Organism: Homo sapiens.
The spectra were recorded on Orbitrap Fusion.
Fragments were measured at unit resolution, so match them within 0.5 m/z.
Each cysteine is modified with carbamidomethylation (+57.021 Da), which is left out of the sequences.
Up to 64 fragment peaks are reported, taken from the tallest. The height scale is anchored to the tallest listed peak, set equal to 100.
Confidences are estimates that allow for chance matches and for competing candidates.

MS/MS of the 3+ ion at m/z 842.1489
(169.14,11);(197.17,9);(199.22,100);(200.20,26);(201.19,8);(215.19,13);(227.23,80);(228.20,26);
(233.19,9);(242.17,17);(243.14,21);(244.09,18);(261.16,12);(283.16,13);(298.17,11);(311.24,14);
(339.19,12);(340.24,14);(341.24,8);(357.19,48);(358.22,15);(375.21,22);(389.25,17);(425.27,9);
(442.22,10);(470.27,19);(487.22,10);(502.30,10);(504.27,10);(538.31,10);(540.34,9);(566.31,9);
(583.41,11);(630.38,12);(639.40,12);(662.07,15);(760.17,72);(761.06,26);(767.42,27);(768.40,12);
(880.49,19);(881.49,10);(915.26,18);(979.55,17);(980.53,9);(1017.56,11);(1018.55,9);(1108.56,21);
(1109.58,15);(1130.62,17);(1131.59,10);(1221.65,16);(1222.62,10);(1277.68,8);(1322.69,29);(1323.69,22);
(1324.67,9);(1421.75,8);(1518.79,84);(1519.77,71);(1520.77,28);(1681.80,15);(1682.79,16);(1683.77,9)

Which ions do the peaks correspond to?
199.22 (a2) | 227.23 (b2) | 242.17 (y2) | 340.24 (b3) | 389.25 (y3) | 502.30 (y4) | 566.31 (b5-NH3) | 583.41 (b5) | 630.38 (y5) | 662.07 (y11(2+)) | 760.17 (y13(2+)) | 767.42 (y6) | 768.40 (y6 13C) | 880.49 (y7) | 881.49 (y7 13C) | 915.26 (y15(2+)) | 979.55 (y8) | 980.53 (y8 13C) | 1108.56 (y9) | 1109.58 (y9 13C) | 1221.65 (y10) | 1222.62 (y10 13C) | 1322.69 (y11) | 1323.69 (y11 13C) | 1421.75 (y12) | 1518.79 (y13) | 1519.77 (y13 13C) | 1681.80 (y14) | 1682.79 (y14 13C)

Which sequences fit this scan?
IIIENLFYPVTLEVLHQIFSK(+8.01), 99%

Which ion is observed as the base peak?
The peak at m/z 199.22 comes from a2, that is, the first 2 residues (II), charge 1+, minus CO.

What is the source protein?
Polypyrimidine tract-binding protein 3 (PTBP3, O95758), residues 184 to 204.